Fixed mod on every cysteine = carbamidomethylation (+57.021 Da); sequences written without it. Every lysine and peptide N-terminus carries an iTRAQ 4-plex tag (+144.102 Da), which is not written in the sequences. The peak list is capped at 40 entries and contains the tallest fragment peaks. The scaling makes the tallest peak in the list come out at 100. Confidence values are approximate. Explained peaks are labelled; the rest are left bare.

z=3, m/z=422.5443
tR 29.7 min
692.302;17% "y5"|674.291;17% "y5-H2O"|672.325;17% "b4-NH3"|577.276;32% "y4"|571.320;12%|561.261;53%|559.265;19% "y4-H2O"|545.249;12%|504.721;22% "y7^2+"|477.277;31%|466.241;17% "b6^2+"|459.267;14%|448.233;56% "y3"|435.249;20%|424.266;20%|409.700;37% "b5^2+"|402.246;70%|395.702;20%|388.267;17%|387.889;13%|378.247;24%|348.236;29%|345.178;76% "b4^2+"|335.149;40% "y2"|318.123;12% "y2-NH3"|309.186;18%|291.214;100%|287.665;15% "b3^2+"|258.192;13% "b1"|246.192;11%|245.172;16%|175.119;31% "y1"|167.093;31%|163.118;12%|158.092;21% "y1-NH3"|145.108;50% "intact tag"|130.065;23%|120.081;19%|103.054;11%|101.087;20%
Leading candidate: LCRDELCR (99%)
Molecular formula: C47[13C]3H88N17[15N]O16S2 | Calculated mass: 1264.6138 Da | Mass error: -2.2 ppm | Cleavages seen: 6 of 7 | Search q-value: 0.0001 | Taxon: Homo sapiens | Precursor neutral mass: 1264.611 Da

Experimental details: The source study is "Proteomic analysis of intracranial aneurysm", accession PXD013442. Sample species: Homo sapiens. Conditions of this sample: material: brain vessel tissue; groups in itraq mix: control and three intracranial aneurysm subgroups (pooled). Digestion was done with trypsin. Fragment spectra were generated by HCD and measured on LTQ Orbitrap.